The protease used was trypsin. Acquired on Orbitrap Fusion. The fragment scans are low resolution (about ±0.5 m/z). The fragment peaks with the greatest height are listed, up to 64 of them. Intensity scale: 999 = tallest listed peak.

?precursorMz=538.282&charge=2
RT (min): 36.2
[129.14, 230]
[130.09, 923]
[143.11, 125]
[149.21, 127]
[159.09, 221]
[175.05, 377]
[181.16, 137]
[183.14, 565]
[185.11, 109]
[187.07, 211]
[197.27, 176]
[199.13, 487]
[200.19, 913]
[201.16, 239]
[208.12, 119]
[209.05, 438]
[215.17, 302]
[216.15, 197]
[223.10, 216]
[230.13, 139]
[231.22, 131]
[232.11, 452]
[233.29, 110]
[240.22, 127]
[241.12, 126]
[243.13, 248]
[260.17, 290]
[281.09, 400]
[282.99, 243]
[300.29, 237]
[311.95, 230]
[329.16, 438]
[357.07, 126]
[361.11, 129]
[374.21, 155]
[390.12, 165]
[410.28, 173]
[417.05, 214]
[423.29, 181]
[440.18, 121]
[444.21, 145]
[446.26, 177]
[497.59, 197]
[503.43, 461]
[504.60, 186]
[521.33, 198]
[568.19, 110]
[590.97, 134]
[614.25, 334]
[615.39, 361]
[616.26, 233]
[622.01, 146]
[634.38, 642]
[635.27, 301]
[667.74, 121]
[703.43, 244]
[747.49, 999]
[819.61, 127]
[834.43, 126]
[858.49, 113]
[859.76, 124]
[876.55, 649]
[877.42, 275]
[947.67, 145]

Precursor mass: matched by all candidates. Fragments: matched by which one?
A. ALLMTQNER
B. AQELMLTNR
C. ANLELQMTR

Best fit: B
Matched b and y ions per candidate: 4 for A, 9 for B and 1 for C.

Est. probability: 99%
Peaks accounted for:
175.05	y1 +R
503.43	y4 +LTN
634.38	y5 +M
747.49	y6 +L
876.55	y7 +E
200.19	b2 +AQ
329.16	b3 +E
858.49	y7-H2O
183.14	b2-NH3
504.60	y4 isotope
635.27	y5 isotope
877.42	y7 isotope